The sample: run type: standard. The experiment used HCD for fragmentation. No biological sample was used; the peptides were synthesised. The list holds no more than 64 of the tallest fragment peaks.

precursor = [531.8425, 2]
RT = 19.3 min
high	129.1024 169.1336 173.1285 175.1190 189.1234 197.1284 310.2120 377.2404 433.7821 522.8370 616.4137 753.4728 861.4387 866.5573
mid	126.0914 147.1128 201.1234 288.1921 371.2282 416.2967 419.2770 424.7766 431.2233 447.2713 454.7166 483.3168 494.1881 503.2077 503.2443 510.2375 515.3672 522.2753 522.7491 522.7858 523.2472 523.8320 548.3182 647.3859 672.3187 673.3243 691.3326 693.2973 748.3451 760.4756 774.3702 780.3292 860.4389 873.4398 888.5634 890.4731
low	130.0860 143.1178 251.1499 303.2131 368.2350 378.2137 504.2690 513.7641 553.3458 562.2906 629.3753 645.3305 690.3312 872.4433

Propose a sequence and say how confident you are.
PVIHTVLKR
Probability correct: 0.99
Other candidates: n/a

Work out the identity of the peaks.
[(169.1336, "a(2)"), (173.1285, "int. TV-CO"), (175.1190, "y(1)"), (197.1284, "b(2)"), (201.1234, "int. TV"), (251.1499, "int. IH"), (303.2131, "y(2)"), (310.2120, "b(3)"), (368.2350, "y(6)-H2O²⁺"), (377.2404, "y(6)²⁺"), (416.2967, "y(3)"), (419.2770, "a(4)"), (424.7766, "y(7)-H2O²⁺"), (433.7821, "y(7)²⁺"), (447.2713, "b(4)"), (483.3168, "y(8)²⁺"), (515.3672, "y(4)"), (522.8370, "precursor-H2O²⁺"), (548.3182, "b(5)"), (616.4137, "y(5)"), (629.3753, "b(6)-H2O"), (647.3859, "b(6)"), (753.4728, "y(6)"), (760.4756, "b(7)"), (866.5573, "y(7)"), (888.5634, "b(8)")]

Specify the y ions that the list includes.
y1, y2, y3, y4, y5, y6, y7 and y8.

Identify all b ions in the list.
b2, b3, b4, b5, b6, b7 and b8.

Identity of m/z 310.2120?
At m/z 310.2120: b(3), corresponding to the first 3 residues (PVI), charge 1+.

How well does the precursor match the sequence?
The calculated value is m/z 531.8428, and the resulting error is -0.5 ppm.